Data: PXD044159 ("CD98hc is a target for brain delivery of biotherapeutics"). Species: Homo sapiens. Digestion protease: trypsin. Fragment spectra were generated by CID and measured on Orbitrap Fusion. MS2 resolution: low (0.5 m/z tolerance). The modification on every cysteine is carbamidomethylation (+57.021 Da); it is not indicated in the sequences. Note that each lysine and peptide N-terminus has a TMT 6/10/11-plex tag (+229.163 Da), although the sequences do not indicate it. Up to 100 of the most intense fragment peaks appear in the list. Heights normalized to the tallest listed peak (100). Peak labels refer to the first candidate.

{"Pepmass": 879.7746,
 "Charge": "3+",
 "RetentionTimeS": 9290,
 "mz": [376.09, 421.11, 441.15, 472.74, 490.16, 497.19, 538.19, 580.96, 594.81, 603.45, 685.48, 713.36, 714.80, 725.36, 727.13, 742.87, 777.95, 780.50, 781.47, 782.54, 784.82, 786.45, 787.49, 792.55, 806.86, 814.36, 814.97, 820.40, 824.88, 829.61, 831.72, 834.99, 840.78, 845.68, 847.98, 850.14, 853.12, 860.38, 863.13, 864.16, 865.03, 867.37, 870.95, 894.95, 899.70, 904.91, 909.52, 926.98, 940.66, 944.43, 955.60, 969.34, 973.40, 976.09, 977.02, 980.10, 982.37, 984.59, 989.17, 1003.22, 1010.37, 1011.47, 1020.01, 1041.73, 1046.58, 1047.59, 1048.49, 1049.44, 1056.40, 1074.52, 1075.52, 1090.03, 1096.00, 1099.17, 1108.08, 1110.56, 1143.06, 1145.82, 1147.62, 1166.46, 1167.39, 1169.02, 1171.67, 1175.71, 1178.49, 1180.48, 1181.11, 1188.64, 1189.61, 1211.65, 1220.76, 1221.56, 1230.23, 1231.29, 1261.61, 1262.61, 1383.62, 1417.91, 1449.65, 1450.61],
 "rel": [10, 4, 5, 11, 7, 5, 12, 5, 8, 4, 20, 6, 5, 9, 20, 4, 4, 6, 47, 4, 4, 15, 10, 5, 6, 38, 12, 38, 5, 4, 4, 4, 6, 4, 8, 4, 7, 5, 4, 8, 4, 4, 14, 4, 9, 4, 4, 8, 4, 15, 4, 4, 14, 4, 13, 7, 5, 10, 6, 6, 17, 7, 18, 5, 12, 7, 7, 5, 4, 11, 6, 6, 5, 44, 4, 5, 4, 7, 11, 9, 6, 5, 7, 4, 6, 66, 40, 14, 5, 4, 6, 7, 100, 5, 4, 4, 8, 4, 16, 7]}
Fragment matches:
441.15 → y3+
472.74 → b6++
725.36 → y13++
814.36 → b12++ or b5-NH3+
926.98 → b14++
944.43 → b6+
984.59 → b15++
1010.37 → y9+
1011.47 → y9+ M+1
1020.01 → b16++
1048.49 → b17++
1074.52 → y19-H2O++
1099.17 → b18++
1166.46 → y10+
1167.39 → y10+ M+1
1180.48 → b19++
1188.64 → b8+
1189.61 → b8+ M+1
1230.23 → b20++
1449.65 → y13+
1450.61 → y13+ M+1
Best hit: LENNMLMLPSVRPQDAGTYVC
Conf.: 99%
Modifications: only the fixed ones; Molecular formula: C110[13C]4H186N29[15N]O35S3; Calculated mass: 2636.2964 Da; Precursor mass error: +2.1 ppm; Backbone bonds with an ion: 11 of 20; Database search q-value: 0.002; Protein match: Basement membrane-specific heparan sulfate proteoglycan core protein (HSPG2, P98160); Location: 3621-3641; Species: Homo sapiens; Residues whose order the peaks leave open: L1-L6, M7-L8, P9-V11, P13-Q14